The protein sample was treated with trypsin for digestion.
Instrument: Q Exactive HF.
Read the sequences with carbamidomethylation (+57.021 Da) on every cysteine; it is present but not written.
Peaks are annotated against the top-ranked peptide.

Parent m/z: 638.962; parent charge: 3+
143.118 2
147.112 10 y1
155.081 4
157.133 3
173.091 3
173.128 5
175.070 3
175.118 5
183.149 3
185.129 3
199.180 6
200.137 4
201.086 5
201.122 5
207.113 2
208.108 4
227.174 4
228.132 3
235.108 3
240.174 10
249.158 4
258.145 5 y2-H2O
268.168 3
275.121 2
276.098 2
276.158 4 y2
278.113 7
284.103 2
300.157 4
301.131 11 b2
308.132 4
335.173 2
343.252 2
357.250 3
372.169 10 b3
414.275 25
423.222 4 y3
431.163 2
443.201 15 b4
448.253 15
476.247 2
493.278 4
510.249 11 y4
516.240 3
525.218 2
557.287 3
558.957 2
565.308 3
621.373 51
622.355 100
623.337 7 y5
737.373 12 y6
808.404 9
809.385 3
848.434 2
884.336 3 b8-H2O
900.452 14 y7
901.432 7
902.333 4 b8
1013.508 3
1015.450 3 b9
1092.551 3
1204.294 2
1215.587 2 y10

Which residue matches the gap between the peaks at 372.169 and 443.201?
Gap 71.032: alanine (A), residue mass 71.037.

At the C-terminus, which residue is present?
Residue: lysine (K).

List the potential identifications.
{"YHAAPCN[Deamidated]SIYNISFEK": "95%"}

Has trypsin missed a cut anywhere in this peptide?
None.

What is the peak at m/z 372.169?
The ion observed at m/z 372.169 is b3. It represents the first 3 residues (YHA), charge 1+.

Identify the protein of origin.
Zona pellucida-binding protein 1 (ZPBP, Q9BS86), residues 177 to 192.